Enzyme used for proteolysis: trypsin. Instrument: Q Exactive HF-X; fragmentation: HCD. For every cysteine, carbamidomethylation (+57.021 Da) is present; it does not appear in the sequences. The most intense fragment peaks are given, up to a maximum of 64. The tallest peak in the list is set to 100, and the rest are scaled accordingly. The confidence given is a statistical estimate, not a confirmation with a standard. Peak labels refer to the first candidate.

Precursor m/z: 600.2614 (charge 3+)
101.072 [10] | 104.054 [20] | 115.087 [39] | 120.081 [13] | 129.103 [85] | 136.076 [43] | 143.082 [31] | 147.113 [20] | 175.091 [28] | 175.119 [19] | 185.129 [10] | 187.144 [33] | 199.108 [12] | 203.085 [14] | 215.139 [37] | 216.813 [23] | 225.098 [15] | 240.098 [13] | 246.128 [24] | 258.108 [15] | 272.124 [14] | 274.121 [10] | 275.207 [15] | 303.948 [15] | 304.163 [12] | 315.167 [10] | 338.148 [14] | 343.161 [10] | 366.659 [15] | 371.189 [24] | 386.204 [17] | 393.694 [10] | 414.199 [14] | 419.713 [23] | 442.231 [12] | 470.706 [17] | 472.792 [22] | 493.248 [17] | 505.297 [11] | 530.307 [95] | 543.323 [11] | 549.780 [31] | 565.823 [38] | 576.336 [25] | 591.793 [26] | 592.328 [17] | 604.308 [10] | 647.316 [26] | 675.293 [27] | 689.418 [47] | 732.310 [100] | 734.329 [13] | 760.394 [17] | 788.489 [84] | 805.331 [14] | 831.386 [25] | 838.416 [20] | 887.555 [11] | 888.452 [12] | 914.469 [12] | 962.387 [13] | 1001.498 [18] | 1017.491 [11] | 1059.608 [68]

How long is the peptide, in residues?
Length: 14 residues.

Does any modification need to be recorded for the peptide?
The answer is no.

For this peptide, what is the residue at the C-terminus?
R = arginine.

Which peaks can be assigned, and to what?
y1 +R at 175.119 | y2 +E at 304.163 | y5 +PNC at 675.293 | y5 2+ at 338.148 | y6 +G at 732.310 | y6 2+ at 366.659 | y7 +V at 831.386 | b2 +CI at 274.121 | b6 at 805.331 | a2 at 246.128 | Y immonium at 136.076

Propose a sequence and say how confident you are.
1) CICKENYVGPNCER - near certain, 99%

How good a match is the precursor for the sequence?
Calculation gives m/z 600.2605, hence an error of +1.5 ppm.